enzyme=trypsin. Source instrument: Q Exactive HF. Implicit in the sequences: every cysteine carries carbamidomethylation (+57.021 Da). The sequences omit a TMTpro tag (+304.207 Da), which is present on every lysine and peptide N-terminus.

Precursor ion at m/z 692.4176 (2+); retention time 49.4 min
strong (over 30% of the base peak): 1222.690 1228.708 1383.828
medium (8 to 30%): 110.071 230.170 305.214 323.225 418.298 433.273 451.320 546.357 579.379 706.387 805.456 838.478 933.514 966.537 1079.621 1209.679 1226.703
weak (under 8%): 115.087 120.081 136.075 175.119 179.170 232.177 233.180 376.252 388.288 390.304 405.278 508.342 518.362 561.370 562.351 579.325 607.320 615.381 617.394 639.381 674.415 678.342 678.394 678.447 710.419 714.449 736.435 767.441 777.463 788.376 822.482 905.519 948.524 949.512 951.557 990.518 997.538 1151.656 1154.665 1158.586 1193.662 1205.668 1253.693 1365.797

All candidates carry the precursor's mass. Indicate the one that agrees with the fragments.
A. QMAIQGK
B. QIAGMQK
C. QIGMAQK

It's B: QIAGMQK. Totals of matched b and y ions: 5 for A, 12 for B and 8 for C.

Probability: 0.99
What each peak is: 451.320 -> y1 | 579.379 -> y2 | 710.419 -> y3 | 767.441 -> y4 | 838.478 -> y5 | 951.557 -> y6 | 433.273 -> b1 | 546.357 -> b2 | 617.394 -> b3 | 674.415 -> b4 | 805.456 -> b5 | 933.514 -> b6 | 561.370 -> y2-H2O | 562.351 -> y2-NH3 | 405.278 -> a1 | 518.362 -> a2 | 777.463 -> a5 | 905.519 -> a6 | 1383.828 -> precursor | 305.214 -> whole tag